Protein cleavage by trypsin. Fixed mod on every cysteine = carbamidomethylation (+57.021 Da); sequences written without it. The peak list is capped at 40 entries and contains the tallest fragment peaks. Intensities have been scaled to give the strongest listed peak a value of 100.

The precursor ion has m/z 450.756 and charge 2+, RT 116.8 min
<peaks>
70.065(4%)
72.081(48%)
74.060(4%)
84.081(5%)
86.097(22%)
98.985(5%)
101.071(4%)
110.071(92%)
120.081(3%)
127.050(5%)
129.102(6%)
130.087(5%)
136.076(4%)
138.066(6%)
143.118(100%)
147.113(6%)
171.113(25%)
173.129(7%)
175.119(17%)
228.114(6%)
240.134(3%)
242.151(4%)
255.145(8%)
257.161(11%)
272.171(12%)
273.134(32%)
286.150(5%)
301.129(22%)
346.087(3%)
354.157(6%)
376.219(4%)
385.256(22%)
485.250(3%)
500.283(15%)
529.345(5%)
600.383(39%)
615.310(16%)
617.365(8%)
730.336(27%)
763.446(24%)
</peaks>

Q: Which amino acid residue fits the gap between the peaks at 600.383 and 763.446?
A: The two peaks differ by 163.063; this matches tyrosine (Y), residue mass 163.063.

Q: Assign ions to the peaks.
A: 110.071: immonium H | 600.383: y5 | 273.134: a2 | 763.446: y6 | 301.129: b2 | 86.097: immonium L/I | 175.119: y1 | 354.157: b3-H2O | 286.150: y2-NH3 | 529.345: y4 | 136.076: immonium Y | 242.151: internal IQ | 101.071: immonium Q | 485.250: b4

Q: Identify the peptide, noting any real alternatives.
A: HYAIIQR, near certain, 99%

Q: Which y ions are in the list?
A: y1, y4, y5 and y6.

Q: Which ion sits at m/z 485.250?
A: m/z 485.250 corresponds to b4, i.e. the first 4 residues (HYAI), charge 1+.

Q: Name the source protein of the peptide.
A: VirB8 family protein (EGV97_00410, A0A2A6UH95, Helicobacter pylori), residues 93 to 99; number of other genes with the same peptide: 35.

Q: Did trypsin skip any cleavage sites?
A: It has none.